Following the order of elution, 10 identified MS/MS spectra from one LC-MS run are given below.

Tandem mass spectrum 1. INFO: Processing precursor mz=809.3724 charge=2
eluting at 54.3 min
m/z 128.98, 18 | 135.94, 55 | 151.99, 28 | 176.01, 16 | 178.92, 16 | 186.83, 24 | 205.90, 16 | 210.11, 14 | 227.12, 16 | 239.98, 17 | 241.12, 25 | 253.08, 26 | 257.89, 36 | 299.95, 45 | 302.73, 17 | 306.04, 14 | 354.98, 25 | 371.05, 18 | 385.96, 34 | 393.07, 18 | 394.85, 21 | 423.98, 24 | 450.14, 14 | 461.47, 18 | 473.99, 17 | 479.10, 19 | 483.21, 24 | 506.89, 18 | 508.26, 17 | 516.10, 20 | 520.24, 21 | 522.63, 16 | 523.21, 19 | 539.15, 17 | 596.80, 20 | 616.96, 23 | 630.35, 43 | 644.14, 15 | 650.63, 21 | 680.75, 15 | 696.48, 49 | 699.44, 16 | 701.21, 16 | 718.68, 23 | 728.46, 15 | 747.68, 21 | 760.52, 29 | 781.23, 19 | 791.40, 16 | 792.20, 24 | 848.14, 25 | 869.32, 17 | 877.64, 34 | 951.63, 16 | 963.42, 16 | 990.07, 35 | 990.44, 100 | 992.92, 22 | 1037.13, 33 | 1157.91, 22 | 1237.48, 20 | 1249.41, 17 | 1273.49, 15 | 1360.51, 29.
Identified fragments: 990.44 y10, 135.94 imm Y, 257.89 b2, 1360.51 y14, 253.08 y2, 354.98 b3, 241.12 b2-NH3, 423.98 b4-H2O, 393.07 y4-H2O, 508.26 y5, 539.15 b5-H2O, 239.98 b2-H2O, 680.75 y14^2+, 306.04 y3-H2O
Suggested sequence: EQPSDAPAADKPSAAY, very likely
Precursor mass error: -1.0 ppm
Bonds covered: 5 of 15
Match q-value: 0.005
Residues the ladder does not order: E1-Q2, S4-A6, P7-K11, P12-A14, A15-Y16

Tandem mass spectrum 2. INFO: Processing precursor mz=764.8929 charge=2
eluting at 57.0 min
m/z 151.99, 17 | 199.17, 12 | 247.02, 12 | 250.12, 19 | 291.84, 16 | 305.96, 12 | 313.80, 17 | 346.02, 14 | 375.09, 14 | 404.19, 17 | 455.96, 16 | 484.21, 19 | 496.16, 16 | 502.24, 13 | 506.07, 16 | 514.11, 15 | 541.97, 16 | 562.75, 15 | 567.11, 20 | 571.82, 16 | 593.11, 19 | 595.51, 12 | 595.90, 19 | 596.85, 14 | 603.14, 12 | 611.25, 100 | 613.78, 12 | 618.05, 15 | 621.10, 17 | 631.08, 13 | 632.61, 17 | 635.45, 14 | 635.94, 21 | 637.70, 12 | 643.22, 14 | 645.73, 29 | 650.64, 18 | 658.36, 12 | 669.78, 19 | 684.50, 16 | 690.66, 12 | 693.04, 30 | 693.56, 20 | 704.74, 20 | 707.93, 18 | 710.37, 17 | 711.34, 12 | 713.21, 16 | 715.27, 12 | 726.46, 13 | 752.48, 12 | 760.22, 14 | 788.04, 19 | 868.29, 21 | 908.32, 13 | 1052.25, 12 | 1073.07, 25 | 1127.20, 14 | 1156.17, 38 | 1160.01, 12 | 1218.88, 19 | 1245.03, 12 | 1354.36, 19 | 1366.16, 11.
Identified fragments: 611.25 y6, 868.29 y9, 710.37 y7, 496.16 b5-H2O or y5-H2O, 514.11 y5 or b5, 643.22 b6-H2O, 199.17 a2
Suggested sequence: LIEGTM[Oxidation]ASVPPQGGR, very likely
Precursor mass error: -0.2 ppm
Bonds covered: 3 of 14
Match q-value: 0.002
Residues the ladder does not order: L1-M6, A7-S8, P10-R15

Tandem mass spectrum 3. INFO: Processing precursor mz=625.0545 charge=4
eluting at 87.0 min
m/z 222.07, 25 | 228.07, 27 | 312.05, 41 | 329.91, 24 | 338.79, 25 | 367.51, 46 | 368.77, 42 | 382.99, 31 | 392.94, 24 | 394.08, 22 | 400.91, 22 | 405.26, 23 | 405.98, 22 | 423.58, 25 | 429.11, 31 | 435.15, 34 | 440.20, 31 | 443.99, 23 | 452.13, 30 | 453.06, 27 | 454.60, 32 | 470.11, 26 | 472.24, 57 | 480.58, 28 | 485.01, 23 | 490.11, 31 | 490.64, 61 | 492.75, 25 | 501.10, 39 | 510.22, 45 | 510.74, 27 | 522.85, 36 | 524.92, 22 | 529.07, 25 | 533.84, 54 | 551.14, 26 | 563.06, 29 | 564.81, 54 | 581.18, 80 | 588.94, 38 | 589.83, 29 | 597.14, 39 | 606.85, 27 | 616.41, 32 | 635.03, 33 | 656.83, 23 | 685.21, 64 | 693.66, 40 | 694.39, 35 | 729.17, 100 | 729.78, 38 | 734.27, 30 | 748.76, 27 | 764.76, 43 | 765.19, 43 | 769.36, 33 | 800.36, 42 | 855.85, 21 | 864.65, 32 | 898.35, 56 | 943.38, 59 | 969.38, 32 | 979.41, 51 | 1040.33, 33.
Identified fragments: 729.17 y14^2+, 581.18 y6, 943.38 y9, 898.35 b8, 510.22 y5, 765.19 y15^2+, 800.36 y16^2+, 693.66 y13^2+, 1040.33 b10, 769.36 b7, 969.38 b9, 864.65 y17^2+, 470.11 b4, 423.58 y8^2+, 855.85 y17-H2O^2+
Suggested sequence: QLDLLGEEAAAQDAEPHKAPGEHA, very likely
Precursor mass error: +0.3 ppm
Bonds covered: 10 of 23
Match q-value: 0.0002
Residues the ladder does not order: Q1-L4, L5-E7, Q12-E15, H17-K18, P20-A24

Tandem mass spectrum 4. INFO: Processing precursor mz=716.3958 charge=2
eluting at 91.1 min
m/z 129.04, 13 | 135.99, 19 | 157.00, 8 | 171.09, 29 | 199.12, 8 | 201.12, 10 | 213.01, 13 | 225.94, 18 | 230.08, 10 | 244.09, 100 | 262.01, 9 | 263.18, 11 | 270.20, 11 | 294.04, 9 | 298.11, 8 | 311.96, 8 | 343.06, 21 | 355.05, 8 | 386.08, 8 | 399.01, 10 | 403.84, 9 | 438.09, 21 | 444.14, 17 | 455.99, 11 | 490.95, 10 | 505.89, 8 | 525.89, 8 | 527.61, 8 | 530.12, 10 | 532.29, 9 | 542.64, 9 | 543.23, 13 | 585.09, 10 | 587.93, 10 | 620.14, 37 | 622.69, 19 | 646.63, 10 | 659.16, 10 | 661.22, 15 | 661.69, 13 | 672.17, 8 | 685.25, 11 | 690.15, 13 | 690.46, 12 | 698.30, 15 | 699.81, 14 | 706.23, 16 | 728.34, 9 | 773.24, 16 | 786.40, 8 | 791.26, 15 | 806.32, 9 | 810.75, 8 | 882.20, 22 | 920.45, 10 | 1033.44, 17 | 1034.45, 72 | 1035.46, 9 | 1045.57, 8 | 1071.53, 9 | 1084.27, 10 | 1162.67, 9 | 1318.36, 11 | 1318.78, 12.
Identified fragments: 244.09 y2, 1034.45 y9, 171.09 b2, 343.06 y3, 444.14 y4, 791.26 y7, 690.15 y6, 129.04 y1-H2O, 543.23 y5, 1318.78 y12, 270.20 b3, 920.45 y8, 1035.46 y9 isotope, 1162.67 y10, 1071.53 b10-H2O
Suggested sequence: IGVQNETFVTVPK, near certain
Precursor mass error: +0.1 ppm
Bonds covered: 11 of 12
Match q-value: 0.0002
Residues the ladder does not order: P12-K13

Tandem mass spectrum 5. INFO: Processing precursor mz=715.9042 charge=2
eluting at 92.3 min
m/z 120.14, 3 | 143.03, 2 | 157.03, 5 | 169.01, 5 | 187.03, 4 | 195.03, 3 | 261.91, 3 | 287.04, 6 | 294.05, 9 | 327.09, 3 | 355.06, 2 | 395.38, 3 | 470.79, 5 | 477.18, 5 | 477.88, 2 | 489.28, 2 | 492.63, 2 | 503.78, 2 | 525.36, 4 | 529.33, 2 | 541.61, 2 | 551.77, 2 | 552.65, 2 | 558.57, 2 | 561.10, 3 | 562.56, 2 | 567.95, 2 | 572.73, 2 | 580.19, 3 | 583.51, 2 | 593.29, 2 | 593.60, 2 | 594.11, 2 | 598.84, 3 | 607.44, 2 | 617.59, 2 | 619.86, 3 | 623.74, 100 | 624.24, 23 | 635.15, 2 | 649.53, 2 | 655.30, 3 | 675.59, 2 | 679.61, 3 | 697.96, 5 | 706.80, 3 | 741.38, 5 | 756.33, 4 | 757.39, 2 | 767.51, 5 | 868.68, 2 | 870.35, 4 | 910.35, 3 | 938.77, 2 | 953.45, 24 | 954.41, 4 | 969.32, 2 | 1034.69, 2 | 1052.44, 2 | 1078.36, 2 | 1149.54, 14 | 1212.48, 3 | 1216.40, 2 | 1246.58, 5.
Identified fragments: 623.74 y12^2+, 953.45 y9, 1149.54 y11, 741.38 y7, 1246.58 y12, 954.41 y9 isotope, 1052.44 y10
Suggested sequence: ALPPVPDEVAAPVR, very likely
Precursor mass error: +0.7 ppm
Bonds covered: 5 of 13
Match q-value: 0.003
Residues the ladder does not order: A1-L2, P6-D7, E8-R14

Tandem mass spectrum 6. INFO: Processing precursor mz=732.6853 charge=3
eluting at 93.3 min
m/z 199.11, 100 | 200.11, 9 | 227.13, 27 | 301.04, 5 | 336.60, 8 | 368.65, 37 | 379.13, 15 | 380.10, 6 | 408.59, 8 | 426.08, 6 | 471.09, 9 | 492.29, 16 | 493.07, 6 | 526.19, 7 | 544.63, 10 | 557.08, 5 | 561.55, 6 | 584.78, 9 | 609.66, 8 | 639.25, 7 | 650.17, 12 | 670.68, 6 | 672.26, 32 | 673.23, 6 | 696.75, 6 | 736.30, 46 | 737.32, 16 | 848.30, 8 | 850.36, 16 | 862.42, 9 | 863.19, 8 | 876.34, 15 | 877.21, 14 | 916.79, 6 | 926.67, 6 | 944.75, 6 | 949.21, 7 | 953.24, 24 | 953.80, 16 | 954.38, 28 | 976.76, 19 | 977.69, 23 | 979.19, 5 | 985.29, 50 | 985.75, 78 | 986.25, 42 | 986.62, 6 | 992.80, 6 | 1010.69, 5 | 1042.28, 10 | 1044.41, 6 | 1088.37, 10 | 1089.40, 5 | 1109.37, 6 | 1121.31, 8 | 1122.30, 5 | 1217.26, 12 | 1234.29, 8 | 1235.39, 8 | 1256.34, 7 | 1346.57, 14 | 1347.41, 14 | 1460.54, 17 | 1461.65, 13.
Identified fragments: 199.11 a2, 985.75 y17^2+, 736.30 y6, 368.65 y6^2+, 227.13 b2, 1460.54 b13, 850.36 y7, 492.29 y4, 737.32 y6 isotope, 379.13 y3, 1347.41 b12 isotope, 1346.57 b12, 1461.65 b13 isotope, 1042.28 y18^2+, 1088.37 b10, 544.63 b10^2+, 848.30 a8, 609.66 b11^2+, 639.25 y5, 1089.40 b10 isotope
Suggested sequence: LIGGSRYEPDEENPM[Oxidation]LGFR, near certain
Precursor mass error: +1.1 ppm
Bonds covered: 9 of 18
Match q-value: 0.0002
Residues the ladder does not order: G3-D10, G17-R19

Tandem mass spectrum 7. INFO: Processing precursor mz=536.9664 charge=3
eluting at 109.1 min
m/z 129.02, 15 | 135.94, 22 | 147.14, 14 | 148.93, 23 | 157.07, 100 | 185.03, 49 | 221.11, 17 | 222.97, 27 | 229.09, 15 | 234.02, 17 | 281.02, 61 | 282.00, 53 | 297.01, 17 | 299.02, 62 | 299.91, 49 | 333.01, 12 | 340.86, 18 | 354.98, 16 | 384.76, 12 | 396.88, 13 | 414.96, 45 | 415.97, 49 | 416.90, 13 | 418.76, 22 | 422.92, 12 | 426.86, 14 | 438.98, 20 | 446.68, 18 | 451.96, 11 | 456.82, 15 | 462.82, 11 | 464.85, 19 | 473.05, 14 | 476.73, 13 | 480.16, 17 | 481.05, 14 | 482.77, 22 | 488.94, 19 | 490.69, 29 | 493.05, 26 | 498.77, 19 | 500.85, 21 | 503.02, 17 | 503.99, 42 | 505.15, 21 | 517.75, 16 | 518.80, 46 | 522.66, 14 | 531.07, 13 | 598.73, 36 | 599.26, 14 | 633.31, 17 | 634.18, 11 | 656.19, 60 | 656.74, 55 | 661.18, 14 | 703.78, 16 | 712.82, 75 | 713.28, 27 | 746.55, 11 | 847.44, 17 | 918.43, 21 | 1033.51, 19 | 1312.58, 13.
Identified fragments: 157.07 a2, 712.82 y13^2+, 656.19 y12^2+, 185.03 b2, 598.73 y11^2+, 135.94 imm Y, 918.43 y9, 488.94 b9^2+, 1033.51 y10, 234.02 y2, 847.44 y8, 633.31 y6, 517.75 y10^2+, 129.02 y1-H2O, 147.14 y1, 531.07 precursor-H2O^3+, 746.55 y7
Suggested sequence: ALIDYDATLKSALSK, near certain
Precursor mass error: +0.2 ppm
Bonds covered: 10 of 14
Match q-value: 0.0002
Residues the ladder does not order: A1-L2, K10-L13

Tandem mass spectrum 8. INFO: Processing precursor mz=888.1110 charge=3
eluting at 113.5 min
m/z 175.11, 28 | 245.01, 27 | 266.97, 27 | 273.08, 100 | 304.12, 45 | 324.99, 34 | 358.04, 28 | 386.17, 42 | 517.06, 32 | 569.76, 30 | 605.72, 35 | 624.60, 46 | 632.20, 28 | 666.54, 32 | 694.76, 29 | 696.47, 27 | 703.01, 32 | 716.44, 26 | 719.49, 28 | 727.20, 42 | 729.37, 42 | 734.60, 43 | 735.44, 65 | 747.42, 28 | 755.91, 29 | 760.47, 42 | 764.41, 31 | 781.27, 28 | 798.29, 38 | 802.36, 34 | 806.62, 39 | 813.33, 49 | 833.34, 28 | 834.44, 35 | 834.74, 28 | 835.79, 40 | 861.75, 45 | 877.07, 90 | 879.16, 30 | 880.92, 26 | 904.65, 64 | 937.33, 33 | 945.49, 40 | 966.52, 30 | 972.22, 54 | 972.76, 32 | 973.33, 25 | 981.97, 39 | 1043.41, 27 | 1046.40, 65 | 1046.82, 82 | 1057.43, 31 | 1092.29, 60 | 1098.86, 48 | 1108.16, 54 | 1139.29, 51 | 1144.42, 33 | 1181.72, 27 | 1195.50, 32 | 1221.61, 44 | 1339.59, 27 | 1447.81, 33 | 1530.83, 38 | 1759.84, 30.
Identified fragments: 273.08 b3, 1046.40 y18^2+, 1139.29 y20^2+, 1221.61 y10, 386.17 b4, 945.49 b18^2+, 1530.83 y13, 937.33 y16^2+, 1195.50 y21^2+ or b22^2+, 517.06 y4, 972.76 y17^2+, 755.91 b15-H2O^2+, 719.49 b7, 175.11 y1, 245.01 a3
Suggested sequence: SGQIDAM[Oxidation]ANLDPVISM[Oxidation]LTQKNEVR, very likely
Precursor mass error: +0.4 ppm
Bonds covered: 10 of 23
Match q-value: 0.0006
Residues the ladder does not order: S1-Q3, D5-A6, N9-D11, P12-I14, S15-T18, Q19-K20, N21-V23

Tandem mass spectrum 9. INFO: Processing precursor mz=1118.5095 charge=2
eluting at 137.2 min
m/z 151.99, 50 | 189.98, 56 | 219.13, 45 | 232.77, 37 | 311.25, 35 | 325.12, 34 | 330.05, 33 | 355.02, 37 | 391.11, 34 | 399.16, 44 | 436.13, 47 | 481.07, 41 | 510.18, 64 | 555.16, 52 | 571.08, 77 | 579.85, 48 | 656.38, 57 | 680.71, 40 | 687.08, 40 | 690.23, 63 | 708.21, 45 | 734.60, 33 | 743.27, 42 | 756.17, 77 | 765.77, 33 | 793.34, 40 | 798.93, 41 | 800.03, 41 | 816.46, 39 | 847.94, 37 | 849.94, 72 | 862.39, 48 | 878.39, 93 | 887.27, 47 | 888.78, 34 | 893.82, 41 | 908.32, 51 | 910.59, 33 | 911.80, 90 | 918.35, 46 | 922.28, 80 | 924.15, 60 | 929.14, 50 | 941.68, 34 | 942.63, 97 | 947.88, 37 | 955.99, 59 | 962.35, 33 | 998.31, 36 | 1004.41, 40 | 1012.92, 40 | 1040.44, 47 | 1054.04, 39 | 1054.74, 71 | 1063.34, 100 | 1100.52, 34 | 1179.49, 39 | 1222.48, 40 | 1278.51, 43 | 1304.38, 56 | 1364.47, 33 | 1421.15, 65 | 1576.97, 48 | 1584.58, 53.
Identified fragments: 555.16 b4-NH3, 1040.44 b8-NH3, 219.13 y2, 687.08 b5, 1179.49 y11, 311.25 b2
Suggested sequence: YM[Oxidation]NFDQIEDFKEVADGVTV, very likely
Precursor mass error: +0.1 ppm
Bonds covered: 4 of 18
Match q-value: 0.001
Residues the ladder does not order: Y1-M2, N3-D5, Q6-E8, D9-V17, T18-V19

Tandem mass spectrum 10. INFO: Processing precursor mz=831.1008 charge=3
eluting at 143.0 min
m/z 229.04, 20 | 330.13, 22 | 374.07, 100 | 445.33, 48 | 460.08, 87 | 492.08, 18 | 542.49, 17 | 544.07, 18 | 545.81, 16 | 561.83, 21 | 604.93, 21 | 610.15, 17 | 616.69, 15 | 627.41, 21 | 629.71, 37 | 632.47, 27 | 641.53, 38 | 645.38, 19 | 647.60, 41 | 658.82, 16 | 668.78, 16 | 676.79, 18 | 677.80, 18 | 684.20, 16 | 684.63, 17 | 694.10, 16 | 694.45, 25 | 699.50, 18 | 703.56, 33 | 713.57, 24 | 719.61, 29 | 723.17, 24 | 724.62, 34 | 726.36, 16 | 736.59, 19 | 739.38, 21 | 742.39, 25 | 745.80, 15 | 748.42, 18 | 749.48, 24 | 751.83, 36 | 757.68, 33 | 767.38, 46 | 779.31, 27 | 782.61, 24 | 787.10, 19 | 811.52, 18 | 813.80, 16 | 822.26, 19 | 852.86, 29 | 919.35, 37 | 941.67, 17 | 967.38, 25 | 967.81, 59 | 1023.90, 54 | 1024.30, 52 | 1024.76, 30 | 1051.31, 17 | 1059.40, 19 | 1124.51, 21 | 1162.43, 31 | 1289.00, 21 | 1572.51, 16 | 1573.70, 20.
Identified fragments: 374.07 b3, 460.08 y4-H2O or y8^2+, 967.81 y17^2+, 1023.90 y18^2+, 445.33 b4, 919.35 y8, 1162.43 y10, 852.86 y15^2+, 779.31 y14^2+, 694.45 y6, 787.10 b14^2+, 645.38 y17^3+ or a6, 822.26 y7, 1059.40 y19^2+, 1572.51 b14
Suggested sequence: [Gln->pyro-Glu]-QVYALDDFPLAIKDPKESGVFR, very likely
Precursor mass error: +0.4 ppm
Bonds covered: 9 of 21
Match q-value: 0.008
Residues the ladder does not order: Q1-Y3, P9-I12, K13-D14, E17-R22

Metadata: Sample origin: Cupriavidus necator H16. Sample details: strain: H16 (ATCC 17699); material: cell pellet; medium: defined minimal medium DSM 55 modified. Enzymatic digestion was performed using trypsin. The mass spectrometer was Orbitrap Fusion Lumos. Fragment masses are of low resolution, good to about 0.5 m/z.